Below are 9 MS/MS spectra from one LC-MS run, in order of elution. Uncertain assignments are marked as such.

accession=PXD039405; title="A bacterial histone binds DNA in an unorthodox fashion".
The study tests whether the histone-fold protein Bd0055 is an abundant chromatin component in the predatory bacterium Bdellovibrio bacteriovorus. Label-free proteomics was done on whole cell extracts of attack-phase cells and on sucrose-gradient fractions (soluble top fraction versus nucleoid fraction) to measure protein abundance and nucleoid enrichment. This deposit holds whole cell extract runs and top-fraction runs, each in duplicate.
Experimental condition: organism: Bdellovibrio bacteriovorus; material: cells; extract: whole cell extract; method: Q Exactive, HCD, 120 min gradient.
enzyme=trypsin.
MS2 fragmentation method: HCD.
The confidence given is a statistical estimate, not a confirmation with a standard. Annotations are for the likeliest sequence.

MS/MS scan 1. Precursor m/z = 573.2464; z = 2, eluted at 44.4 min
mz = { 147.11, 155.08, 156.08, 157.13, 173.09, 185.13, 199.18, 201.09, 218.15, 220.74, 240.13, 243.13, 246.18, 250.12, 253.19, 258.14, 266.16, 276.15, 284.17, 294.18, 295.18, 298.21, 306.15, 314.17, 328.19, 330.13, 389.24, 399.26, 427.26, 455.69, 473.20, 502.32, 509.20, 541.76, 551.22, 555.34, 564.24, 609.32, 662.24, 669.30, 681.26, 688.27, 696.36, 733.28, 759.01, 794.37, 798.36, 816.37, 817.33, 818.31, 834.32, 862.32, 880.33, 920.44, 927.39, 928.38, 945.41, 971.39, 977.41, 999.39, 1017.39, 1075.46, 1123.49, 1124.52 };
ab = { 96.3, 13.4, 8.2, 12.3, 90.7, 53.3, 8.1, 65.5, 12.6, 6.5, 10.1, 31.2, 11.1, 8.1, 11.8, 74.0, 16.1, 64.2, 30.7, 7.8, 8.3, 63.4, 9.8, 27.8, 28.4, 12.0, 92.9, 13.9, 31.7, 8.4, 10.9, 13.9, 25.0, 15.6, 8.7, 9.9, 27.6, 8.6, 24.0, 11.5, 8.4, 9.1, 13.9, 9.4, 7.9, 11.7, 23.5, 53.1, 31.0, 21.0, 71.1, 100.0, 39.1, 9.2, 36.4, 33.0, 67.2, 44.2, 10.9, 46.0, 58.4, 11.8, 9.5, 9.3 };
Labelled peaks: no assignments
What it could be: none found
Neutral mass: 1144.478 Da

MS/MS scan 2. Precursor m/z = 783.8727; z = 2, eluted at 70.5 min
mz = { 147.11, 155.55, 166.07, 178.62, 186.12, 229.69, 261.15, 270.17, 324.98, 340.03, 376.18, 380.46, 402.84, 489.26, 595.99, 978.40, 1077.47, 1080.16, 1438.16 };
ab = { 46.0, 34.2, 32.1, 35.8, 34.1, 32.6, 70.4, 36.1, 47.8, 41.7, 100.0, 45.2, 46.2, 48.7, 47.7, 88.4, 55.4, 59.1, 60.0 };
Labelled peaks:
m/z 147.11: y1
m/z 261.15: y2
m/z 376.18: y3
m/z 489.26: y4
m/z 186.12: b2
m/z 978.40: b9
m/z 1077.47: b10
What it could be:
* KGTDEMANMVIDNK at M+1: fairly confident
Modifications: none; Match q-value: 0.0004; Neutral mass: 1565.731 Da (M+1 peak)

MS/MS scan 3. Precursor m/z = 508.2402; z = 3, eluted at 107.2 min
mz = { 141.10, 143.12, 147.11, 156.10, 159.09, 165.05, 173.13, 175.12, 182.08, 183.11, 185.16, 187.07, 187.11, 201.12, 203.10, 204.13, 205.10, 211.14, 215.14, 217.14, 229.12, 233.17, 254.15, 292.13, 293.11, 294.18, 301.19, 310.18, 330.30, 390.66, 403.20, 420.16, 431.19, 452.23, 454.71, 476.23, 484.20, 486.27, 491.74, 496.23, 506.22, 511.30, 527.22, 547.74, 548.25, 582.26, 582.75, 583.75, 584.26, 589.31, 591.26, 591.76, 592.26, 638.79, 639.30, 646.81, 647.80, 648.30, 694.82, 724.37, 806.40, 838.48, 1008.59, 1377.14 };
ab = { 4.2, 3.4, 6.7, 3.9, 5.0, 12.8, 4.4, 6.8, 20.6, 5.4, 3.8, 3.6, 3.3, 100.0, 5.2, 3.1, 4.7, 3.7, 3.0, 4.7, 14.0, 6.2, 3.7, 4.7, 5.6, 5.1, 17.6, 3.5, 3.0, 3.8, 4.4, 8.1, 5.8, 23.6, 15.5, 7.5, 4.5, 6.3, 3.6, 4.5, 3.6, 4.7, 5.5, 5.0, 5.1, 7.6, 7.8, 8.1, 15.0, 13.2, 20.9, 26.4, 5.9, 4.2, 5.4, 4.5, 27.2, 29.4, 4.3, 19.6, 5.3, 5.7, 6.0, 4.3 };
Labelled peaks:
m/z 147.11: y1
m/z 204.13: y2
m/z 301.19: y3
m/z 486.27: y5
m/z 454.71: y9++
m/z 547.74: y11++
m/z 591.26: y12++
m/z 647.80: y13++
m/z 229.12: b2
m/z 187.11: y2-NH3
m/z 582.26: y12-H2O++
m/z 582.75: y12-NH3++
m/z 638.79: y13-H2O++
m/z 201.12: a2
m/z 187.07: int(AD)
m/z 548.25: y11++ M+1
m/z 591.76: y12++ M+1
m/z 639.30: y13-H2O++ M+1
What it could be:
* DILSADADVVANPGK, carrying a calcium ion in place of two protons (+37.947 Da) at an undetermined site: fairly confident
Neutral mass: 1521.699 Da

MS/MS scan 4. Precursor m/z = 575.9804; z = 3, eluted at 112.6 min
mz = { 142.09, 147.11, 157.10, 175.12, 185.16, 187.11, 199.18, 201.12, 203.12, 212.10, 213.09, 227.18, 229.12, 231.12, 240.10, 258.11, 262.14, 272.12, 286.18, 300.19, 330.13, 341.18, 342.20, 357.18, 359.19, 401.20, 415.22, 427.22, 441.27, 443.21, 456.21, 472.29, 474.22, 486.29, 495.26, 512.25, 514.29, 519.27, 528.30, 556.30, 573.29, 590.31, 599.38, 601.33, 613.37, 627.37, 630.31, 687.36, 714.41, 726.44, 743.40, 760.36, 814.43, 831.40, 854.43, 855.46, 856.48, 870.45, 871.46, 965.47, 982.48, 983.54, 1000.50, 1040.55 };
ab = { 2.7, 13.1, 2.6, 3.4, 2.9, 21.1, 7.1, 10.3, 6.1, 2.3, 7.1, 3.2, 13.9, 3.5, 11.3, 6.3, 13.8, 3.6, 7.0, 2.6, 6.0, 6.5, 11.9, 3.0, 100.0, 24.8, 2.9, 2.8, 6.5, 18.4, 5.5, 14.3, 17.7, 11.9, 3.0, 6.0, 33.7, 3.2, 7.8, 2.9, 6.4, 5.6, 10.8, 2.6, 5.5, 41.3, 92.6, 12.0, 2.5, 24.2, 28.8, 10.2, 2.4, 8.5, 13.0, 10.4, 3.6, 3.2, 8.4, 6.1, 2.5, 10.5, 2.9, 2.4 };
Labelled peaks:
m/z 147.11: y1
m/z 262.14: y2
m/z 359.19: y3
m/z 474.22: y4
m/z 573.29: y5
m/z 630.31: y6
m/z 743.40: y7
m/z 871.46: y8
m/z 1000.50: y9
m/z 286.18: b2
m/z 401.20: b3
m/z 514.29: b4
m/z 627.37: b5
m/z 726.44: b6
m/z 983.54: b8
m/z 341.18: y3-H2O
m/z 456.21: y4-H2O
m/z 854.43: y8-NH3
m/z 427.22: y8-H2O++
m/z 982.48: y9-H2O
m/z 486.29: a4
m/z 599.38: a5
m/z 157.10: int(GV)
m/z 199.18: int(II-CO)
m/z 201.12: int(DI-CO)
m/z 213.09: int(DP)
m/z 227.18: int(II)
m/z 229.12: int(DI)
m/z 240.10: int(EQ-H2O)
m/z 258.11: int(EQ)
m/z 272.12: int(GVD)
m/z 342.20: int(DII)
m/z 357.18: int(VEQ)
m/z 415.22: int(K[Carboxymethyl]DI)
m/z 441.27: int(DIIV)
m/z 528.30: int(K[Carboxymethyl]DII)
What it could be:
* VK[Carboxymethyl]DIIVEQLGVDPDK: leaning
Neutral mass: 1724.919 Da

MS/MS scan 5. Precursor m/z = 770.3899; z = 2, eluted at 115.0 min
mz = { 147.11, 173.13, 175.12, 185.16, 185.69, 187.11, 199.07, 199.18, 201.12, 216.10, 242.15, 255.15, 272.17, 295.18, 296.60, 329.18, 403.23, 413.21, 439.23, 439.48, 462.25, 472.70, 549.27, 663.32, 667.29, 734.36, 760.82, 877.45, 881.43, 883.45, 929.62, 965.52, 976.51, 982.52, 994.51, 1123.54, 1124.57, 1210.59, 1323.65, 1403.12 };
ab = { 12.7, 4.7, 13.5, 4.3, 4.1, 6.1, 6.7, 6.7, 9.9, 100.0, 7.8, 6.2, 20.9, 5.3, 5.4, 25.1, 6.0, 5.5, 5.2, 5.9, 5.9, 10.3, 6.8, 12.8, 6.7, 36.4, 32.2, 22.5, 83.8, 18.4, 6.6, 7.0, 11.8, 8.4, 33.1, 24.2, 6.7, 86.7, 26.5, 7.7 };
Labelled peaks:
m/z 175.12: y1
m/z 272.17: y2
m/z 549.27: y4
m/z 663.32: y5
m/z 734.36: y6
m/z 881.43: y7
m/z 994.51: y8
m/z 1123.54: y9
m/z 1210.59: y10
m/z 1323.65: y11
m/z 216.10: b2
m/z 329.18: b3
m/z 255.15: y2-NH3
m/z 199.07: b2-NH3
m/z 173.13: int(IS-CO)
m/z 201.12: int(IS)
m/z 242.15: int(QI)
What it could be:
* SQISEIFANYNPR at M+1: fairly confident
Modifications: none; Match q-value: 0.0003; Neutral mass: 1538.765 Da (M+1 peak)

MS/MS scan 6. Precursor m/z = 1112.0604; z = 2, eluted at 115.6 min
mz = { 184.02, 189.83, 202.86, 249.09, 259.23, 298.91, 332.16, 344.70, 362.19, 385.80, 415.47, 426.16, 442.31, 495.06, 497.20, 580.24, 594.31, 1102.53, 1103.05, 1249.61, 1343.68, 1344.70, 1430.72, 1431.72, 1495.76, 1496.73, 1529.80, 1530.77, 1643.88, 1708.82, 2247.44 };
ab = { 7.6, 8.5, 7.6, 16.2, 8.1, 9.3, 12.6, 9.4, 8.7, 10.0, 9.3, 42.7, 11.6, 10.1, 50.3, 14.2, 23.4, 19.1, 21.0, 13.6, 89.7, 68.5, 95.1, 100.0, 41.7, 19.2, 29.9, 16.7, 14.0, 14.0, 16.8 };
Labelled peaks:
m/z 1343.68: y12
m/z 1430.72: y13
m/z 1529.80: y14
m/z 249.09: b2
m/z 580.24: b5
m/z 1102.53: precursor-H2O++
m/z 1103.05: precursor-NH3++
m/z 332.16: int(SPF)
m/z 1431.72: y13 M+1
What it could be:
* M[Oxidation]TSPFLVSPGSTQIQNTIER at M+1: fairly confident
Modifications: oxidation on M1; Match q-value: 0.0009; Neutral mass: 2222.106 Da (M+1 peak)

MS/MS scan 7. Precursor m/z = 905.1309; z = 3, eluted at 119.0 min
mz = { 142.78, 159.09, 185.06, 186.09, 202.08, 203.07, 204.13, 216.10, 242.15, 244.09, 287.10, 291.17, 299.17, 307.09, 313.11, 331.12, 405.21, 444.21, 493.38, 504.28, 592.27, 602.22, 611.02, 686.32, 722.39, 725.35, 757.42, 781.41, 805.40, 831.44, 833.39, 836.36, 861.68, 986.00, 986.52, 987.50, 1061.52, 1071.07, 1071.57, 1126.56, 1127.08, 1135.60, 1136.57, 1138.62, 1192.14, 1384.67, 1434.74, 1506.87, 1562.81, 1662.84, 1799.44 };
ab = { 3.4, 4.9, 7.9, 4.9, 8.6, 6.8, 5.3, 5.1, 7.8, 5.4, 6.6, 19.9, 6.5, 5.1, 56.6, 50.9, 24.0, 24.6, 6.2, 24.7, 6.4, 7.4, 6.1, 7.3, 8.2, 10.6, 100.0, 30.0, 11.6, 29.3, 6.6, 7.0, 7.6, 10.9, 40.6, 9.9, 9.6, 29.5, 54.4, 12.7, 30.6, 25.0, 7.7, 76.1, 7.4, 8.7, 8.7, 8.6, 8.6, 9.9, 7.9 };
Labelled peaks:
m/z 204.13: y2
m/z 291.17: y3
m/z 405.21: y4
m/z 504.28: y5
m/z 757.42: y8
m/z 1138.62: y13
m/z 781.41: y18++
m/z 986.00: y21++
m/z 1071.07: y23++
m/z 203.07: b2
m/z 331.12: b3
m/z 444.21: b4
m/z 1126.56: y24-NH3++
m/z 185.06: b2-H2O
m/z 313.11: b3-H2O
m/z 725.35: b7-NH3
m/z 186.09: int(QG)
m/z 202.08: int(NS)
m/z 216.10: int(SQ)
m/z 242.15: int(QI)
m/z 299.17: int(IQG)
m/z 1071.57: y23++ M+1
What it could be:
* DSQIQGLYFVGAGTHPGAGVPGVVNSGK at M+1: fairly confident
Modifications: none; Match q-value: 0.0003; Neutral mass: 2712.371 Da (M+1 peak)

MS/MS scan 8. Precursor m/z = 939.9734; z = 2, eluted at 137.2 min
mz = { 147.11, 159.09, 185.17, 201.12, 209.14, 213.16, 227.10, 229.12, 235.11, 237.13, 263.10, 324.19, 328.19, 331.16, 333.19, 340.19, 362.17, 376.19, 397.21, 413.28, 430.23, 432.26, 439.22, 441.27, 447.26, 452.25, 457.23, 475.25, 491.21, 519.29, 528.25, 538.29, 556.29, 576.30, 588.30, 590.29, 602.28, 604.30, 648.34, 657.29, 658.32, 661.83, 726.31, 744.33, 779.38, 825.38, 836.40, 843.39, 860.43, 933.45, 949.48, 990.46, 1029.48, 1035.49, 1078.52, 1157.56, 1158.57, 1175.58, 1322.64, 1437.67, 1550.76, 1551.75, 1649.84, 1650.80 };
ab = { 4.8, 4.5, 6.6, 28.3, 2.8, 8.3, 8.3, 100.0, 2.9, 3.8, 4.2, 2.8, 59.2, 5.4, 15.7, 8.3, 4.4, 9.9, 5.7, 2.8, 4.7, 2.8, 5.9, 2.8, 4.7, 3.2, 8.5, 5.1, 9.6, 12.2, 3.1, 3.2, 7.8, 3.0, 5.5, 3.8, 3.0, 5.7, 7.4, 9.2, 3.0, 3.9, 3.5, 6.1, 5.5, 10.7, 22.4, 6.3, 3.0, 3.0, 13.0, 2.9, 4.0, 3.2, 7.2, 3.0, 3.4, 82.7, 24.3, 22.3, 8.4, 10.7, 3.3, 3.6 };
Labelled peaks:
m/z 147.11: y1
m/z 333.19: y2
m/z 432.26: y3
m/z 519.29: y4
m/z 648.34: y5
m/z 779.38: y6
m/z 836.40: y7
m/z 949.48: y8
m/z 475.25: y8++
m/z 1078.52: y9
m/z 1175.58: y10
m/z 588.30: y10++
m/z 1322.64: y11
m/z 661.83: y11++
m/z 1437.67: y12
m/z 1550.76: y13
m/z 1649.84: y14
m/z 229.12: b2
m/z 328.19: b3
m/z 441.27: b4
m/z 556.29: b5
m/z 1157.56: y10-H2O
m/z 538.29: b5-H2O
m/z 201.12: a2
m/z 413.28: a4
m/z 185.17: int(VL-CO)
m/z 213.16: int(VL)
m/z 227.10: int(PE)
m/z 235.11: int(DF-CO)
m/z 263.10: int(DF)
m/z 340.19: int(PEL)
m/z 376.19: int(LDF)
m/z 397.21: int(PELG)
m/z 457.23: int(EVLD)
m/z 528.25: int(PELGM)
m/z 657.29: int(PELGME)
m/z 159.09: immonium W
m/z 1158.57: y10-H2O M+1
m/z 1551.75: y13 M+1
What it could be:
* VEVLDFPELGMESVWK at M+1: confident
Modifications: none; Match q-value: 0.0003; Neutral mass: 1877.932 Da (M+1 peak)

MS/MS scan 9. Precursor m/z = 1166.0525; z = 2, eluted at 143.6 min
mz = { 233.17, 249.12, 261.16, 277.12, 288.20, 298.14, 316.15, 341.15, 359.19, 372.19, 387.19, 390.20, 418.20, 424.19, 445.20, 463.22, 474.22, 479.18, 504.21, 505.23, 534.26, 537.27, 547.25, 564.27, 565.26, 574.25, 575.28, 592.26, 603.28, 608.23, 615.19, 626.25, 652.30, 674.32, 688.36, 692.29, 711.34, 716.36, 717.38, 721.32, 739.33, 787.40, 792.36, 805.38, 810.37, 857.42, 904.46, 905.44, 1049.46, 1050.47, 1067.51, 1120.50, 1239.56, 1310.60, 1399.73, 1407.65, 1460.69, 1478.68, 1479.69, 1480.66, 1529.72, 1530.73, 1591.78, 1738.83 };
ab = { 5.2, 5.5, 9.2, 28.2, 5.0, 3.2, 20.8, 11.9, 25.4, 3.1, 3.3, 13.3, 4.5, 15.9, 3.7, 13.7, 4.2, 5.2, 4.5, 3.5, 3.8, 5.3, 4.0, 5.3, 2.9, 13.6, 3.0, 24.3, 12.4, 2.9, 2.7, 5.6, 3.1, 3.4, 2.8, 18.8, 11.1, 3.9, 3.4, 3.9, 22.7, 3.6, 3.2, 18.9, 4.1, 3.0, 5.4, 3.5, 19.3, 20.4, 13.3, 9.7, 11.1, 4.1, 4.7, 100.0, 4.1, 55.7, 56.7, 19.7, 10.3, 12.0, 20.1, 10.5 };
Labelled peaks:
m/z 359.19: y3
m/z 474.22: y4
m/z 692.29: y6
m/z 805.38: y7
m/z 904.46: y8
m/z 1067.51: y9
m/z 1239.56: y11
m/z 1310.60: y12
m/z 1407.65: y13
m/z 1478.68: y14
m/z 1591.78: y15
m/z 1738.83: y16
m/z 316.15: b3
m/z 463.22: b4
m/z 592.26: b5
m/z 739.33: b6
m/z 1050.47: y9-NH3
m/z 1460.69: y14-H2O
m/z 298.14: b3-H2O
m/z 445.20: b4-H2O
m/z 574.25: b5-H2O
m/z 721.32: b6-H2O
m/z 905.44: b8-H2O
m/z 564.27: a5
m/z 711.34: a6
m/z 233.17: int(IF-CO)
m/z 249.12: int(FE-CO)
m/z 261.16: int(IF)
m/z 277.12: int(FE)
m/z 341.15: int(PAGD)
m/z 390.20: int(IFE)
m/z 424.19: int(FEF)
m/z 504.21: int(PAGDY)
m/z 505.23: int(DIFE)
m/z 537.27: int(IFEF)
m/z 603.28: int(PAGDYV)
m/z 1479.69: y14 M+1
What it could be:
* SDIFEFIAPAGDYVLSMDPDK at M+1: confident
Modifications: none; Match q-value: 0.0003; Neutral mass: 2330.090 Da (M+1 peak)